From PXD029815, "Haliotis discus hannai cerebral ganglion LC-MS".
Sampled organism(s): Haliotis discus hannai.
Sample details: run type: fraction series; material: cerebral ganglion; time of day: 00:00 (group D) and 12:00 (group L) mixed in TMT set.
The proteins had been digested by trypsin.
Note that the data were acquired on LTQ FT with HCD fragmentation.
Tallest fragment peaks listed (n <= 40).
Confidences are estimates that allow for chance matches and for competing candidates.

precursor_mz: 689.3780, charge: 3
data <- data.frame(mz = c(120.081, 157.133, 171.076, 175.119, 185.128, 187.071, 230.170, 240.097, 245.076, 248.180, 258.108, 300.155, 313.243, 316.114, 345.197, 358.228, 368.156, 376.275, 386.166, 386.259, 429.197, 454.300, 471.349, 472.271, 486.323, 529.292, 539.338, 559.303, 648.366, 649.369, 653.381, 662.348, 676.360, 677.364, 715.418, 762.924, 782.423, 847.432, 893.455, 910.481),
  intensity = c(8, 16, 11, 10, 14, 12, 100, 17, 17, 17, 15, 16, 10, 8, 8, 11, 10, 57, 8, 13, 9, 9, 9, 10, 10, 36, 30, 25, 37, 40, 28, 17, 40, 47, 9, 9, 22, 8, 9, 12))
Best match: LADELK(+229.16)QEQENYK(+229.16)
Estimated confidence: 99%
Precursor mass error: +1.2 ppm
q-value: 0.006
Protein: Paramyosin (A0A286QYA2)
Protein positions: 688-700
Measured neutral mass: 2065.112 Da
Residues whose order the peaks leave open: L1-A2, K6-E8
Peak annotations:
ion	m/z
a2	157.133
b2	185.128
whole tag	230.170
b3	300.155
int(ADE)	316.114
int(QEQ-H2O)	368.156
y1	376.275
int(QEQ)	386.166
b4	429.197
y2	539.338
y3	653.381
int(DELK(+229.16))	715.418
y8++	762.924
y4	782.423
y5-NH3	893.455
y5	910.481